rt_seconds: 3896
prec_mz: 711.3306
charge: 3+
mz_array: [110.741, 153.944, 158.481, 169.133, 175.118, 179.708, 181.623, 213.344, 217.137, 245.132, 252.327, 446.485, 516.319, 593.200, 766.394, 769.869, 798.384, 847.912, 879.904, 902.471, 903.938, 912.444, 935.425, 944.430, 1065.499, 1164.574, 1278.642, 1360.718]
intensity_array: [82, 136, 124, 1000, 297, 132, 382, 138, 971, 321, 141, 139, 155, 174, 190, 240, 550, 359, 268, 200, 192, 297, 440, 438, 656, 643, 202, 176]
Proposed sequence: LMEYGNM(ox)LVM(diox)EQENVKR
Probability correct: 0.90
PTMs: oxidation on M7 and dioxidation on M10; Formula: C88H146N24O31S3; Share of listed intensity explained: 61%; Bonds covered: 9 of 16; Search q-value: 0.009; Order taken from the database: L1-M2, N6-L8, E11-E13, N14-K16
Assigned peaks:
ion	m/z
y1	175.12
a2	217.14
b2	245.13
y4	516.32
y12^2+	769.87
y13^2+	798.38
y14-64^2+	847.91
y14^2+	879.90
y7	902.47
y15-18^2+	935.43
y15^2+	944.43
y8	1065.50
y9	1164.57

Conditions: The sample was sourced from Arabidopsis thaliana. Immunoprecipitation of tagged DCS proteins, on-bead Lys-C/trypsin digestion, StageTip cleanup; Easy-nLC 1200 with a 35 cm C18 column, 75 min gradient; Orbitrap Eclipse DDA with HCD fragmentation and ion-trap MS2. Experimental condition: genotype: DCS1 overexpression (YFP tag); treatment: immunoprecipitation bait DCS1 (YFP tag). Enzymatic digestion was performed using trypsin. Spectra were acquired by HCD fragmentation.